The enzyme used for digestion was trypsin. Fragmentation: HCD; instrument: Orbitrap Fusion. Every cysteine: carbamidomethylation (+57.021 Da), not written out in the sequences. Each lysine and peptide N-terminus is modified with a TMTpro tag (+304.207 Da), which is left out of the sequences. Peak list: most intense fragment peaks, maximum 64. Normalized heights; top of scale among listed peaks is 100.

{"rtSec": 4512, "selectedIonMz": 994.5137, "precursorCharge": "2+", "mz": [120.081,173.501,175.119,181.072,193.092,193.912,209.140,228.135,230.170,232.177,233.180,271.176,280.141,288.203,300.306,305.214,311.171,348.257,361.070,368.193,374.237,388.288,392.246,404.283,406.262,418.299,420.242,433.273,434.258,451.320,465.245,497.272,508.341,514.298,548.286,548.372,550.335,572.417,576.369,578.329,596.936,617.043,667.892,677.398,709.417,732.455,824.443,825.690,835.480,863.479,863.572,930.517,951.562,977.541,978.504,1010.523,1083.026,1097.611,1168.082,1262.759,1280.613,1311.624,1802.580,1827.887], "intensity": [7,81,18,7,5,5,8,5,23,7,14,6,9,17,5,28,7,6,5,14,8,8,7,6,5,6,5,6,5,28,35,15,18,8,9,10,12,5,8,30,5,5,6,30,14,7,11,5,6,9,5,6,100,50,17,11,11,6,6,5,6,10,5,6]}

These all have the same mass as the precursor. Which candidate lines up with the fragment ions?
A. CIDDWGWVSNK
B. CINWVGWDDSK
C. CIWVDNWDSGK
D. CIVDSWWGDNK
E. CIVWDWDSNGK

Option E.

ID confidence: almost certain
Fragment annotation: 451.320 (y1), 508.341 (y2), 709.417 (y4), 824.443 (y5), 1010.523 (y6), 1311.624 (y8), 465.245 (b1), 578.329 (b2), 677.398 (b3), 863.479 (b4), 978.504 (b5), 550.335 (a2), 835.480 (a4), 305.214 (cleaved tag)